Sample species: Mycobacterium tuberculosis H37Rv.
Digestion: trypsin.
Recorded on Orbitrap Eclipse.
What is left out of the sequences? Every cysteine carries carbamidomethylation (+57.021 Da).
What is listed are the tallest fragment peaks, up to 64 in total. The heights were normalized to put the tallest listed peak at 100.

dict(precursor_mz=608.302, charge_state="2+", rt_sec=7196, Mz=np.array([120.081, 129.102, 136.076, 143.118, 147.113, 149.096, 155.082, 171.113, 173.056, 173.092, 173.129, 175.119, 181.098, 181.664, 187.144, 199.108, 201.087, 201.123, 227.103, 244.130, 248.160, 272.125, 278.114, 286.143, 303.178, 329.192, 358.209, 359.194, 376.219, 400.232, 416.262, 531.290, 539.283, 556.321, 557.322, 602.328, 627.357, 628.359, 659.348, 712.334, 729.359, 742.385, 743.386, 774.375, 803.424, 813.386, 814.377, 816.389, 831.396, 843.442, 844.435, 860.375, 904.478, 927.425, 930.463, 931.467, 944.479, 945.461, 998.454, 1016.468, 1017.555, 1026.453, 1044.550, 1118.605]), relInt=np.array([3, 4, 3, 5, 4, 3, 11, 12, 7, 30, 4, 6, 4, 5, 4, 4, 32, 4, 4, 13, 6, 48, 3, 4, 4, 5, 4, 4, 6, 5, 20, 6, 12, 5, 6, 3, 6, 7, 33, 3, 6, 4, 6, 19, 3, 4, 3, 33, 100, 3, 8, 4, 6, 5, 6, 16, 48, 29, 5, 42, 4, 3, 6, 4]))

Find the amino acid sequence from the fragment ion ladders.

The neutral mass is 1214.589 Da for the 2+ precursor at m/z 608.302.

We read the y series from the C-terminus, starting from water plus a proton (19.018):
y1 175.119: +156.101 = R
y ion 303.178: +128.059 = a gap, perhaps Q, or A + G
y ion 416.262: +113.084 = L/I
y ion 531.290: +115.028 = D
y ion 602.328: +71.038 = A
y ion 659.348: +57.020 = G
y ion 774.375: +115.027 = D
y ion 831.396: +57.021 = G
y ion 944.479: +113.083 = L/I
Final y -> MH+: 271.12 = a gap, perhaps D + R

b ions: N-terminus first, starting mass one proton (1.007):
b2 173.056: +172.049 = a gap, perhaps D + G
b3 272.125: +99.069 = V

Reading, N- to C-terminus: [172.049]VLGDGADL[128.059]R (unresolved stretches are given as masses). Mass does not tell L from I, so L stands for either.

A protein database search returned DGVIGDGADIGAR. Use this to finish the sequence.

172.049: DG, 172.048 by calculation
128.059: GA, 128.059 by calculation
The peptide's calculated mass is 1214.589 Da.

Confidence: 99%
Fragment matches: 175.119 (y1), 303.178 (y3), 416.262 (y4), 531.290 (y5), 602.328 (y6), 659.348 (y7), 774.375 (y8), 831.396 (y9), 944.479 (y10), 173.056 (b2), 272.125 (b3), 813.386 (y9-H2O), 814.377 (y9-NH3), 244.130 (a3), 286.143 (IGD internal)
Apparently also in the isolation window: VALSTDAGVAPGR, charge 2, m/z 607.33; its peaks: 171.113 (b2), 329.192 (y3), 400.232 (y4), 556.321 (y6), 627.357 (y7), 742.385 (y8), 930.463 (y10)